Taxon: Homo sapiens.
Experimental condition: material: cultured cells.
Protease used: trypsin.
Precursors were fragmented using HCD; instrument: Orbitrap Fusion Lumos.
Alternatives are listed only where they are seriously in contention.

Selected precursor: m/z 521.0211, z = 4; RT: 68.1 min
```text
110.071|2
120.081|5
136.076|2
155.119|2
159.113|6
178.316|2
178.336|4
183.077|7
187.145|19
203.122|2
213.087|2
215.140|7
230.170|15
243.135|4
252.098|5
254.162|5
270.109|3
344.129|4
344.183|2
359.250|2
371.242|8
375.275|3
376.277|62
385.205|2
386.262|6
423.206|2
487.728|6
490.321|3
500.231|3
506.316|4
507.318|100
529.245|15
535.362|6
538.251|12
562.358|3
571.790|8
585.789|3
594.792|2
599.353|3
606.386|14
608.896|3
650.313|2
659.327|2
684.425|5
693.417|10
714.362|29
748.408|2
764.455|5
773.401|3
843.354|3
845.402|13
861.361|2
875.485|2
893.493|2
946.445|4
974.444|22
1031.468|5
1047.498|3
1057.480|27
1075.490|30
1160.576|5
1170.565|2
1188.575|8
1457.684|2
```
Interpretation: TIRPMDMETIEASVMK[TMT6plex]
P(correct): 0.99
Calculated mass: 2080.0570 Da | Precursor mass error: -0.8 ppm | Intensity explained: 81% | Cleavages seen: 12 of 15 | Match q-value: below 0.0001 | Source protein: Pyruvate dehydrogenase E1 component subunit beta, mitochondrial (PDHB, P11177) | Protein positions: 270-285 | Organism: Homo sapiens | Order taken from the database: T1-I2, P4-D6
What each peak is:
187.145	a(2)+
215.140	b(2)+
230.170	cleaved tag
243.135	int IE
254.162	y(2)++
344.129	int PMD
344.183	int ETI
359.250	y(1)-NH3+
371.242	b(3)+
376.277	y(1)+
385.205	int RPM
423.206	b(7)++
487.728	b(8)++
500.231	int RPMD
507.318	y(2)+
529.245	b(9)-H2O++
538.251	b(9)++
585.789	b(10)-H2O++
594.792	b(10)++
606.386	y(3)+
650.313	b(11)-H2O++
693.417	y(4)+
714.362	b(6)+
764.455	y(5)+
845.402	b(7)+
875.485	y(6)-H2O+
893.493	y(6)+
946.445	a(8)+
974.444	b(8)+
1047.498	a(9)+
1057.480	b(9)-H2O+
1075.490	b(9)+
1160.576	a(10)+
1170.565	b(10)-H2O+
1188.575	b(10)+
1457.684	b(13)-H2O+